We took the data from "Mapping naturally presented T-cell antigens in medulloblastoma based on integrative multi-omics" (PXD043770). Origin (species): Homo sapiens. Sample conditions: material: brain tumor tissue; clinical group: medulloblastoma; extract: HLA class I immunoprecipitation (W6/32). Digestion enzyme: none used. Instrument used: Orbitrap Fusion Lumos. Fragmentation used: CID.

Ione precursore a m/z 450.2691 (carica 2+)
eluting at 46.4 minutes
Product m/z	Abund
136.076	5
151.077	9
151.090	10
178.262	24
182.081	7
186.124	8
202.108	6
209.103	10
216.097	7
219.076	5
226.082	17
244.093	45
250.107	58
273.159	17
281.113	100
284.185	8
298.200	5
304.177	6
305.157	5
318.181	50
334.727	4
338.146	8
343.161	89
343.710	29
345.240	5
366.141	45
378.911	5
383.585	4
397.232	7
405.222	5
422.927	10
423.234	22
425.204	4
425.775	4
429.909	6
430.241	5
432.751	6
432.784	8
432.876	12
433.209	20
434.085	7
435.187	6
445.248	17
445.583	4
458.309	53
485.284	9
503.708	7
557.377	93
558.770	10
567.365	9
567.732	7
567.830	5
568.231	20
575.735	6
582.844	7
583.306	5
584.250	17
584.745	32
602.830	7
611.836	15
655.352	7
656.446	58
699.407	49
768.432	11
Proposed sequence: NEVVGRLI (very high)
PTMs: none | Elemental formula: C39H70N12O12 | Calculated monoisotopic mass: 898.5236 Da | Explained intensity: 33% | Backbone bonds with an ion: 5 of 7 | Protein: Synaptotagmin-11 (SYT11, Q9BT88) | Residues: 390-397 | Organism: Homo sapiens | Precursor neutral mass: 898.524 Da | Order not fixed by the main ion series: N1-E2, G5-R6
Peak annotations: 458.31 = y4, 557.38 = y5, 656.45 = y6, 244.09 = b2, 343.16 = b3, 655.35 = b6, 768.43 = b7, 226.08 = b2-18, 425.20 = b4-17, 216.10 = a2